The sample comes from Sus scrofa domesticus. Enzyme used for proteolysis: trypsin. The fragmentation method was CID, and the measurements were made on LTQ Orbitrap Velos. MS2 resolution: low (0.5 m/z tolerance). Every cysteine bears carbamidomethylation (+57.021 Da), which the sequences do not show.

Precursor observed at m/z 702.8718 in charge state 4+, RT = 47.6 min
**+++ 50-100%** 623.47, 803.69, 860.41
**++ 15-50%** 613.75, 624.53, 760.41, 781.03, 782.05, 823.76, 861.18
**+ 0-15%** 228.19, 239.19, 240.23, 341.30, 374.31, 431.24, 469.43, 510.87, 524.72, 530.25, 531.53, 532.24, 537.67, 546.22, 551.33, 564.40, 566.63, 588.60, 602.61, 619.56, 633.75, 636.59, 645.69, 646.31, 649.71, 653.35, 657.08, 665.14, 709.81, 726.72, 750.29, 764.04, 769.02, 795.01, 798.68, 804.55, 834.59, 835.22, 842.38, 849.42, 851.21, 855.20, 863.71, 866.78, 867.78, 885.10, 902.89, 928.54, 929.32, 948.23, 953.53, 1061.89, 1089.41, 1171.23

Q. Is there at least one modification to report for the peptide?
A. None to report.

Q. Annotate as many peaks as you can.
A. 564.40 y6+, 623.47 y12++, 803.69 y16++, 860.41 y17++, 928.54 y18++, 726.72 y21+++, 781.03 y22+++, 823.76 y23+++, 341.30 b3+, 469.43 b4+, 953.53 b8+, 645.69 b11++, 855.20 b24+++, 228.19 y2-H2O+, 546.22 y6-H2O+ or b9++

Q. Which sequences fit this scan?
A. IVQKYGYTHLSTGDLLRAEVSSGSAR
Reliability: secure, 99%
Competing matches: none

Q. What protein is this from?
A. Adenylate kinase isoenzyme 1 (AK1, P00571), residues 28 to 53 (not unique: other genes encoding it, 4).

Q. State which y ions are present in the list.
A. y6, y12, y16, y17, y18, y21, y22 and y23.

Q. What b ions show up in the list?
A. b3, b4, b8, b11 and b24.

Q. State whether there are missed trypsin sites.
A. Missed cleavages: 2; C-terminal to K4 and R17.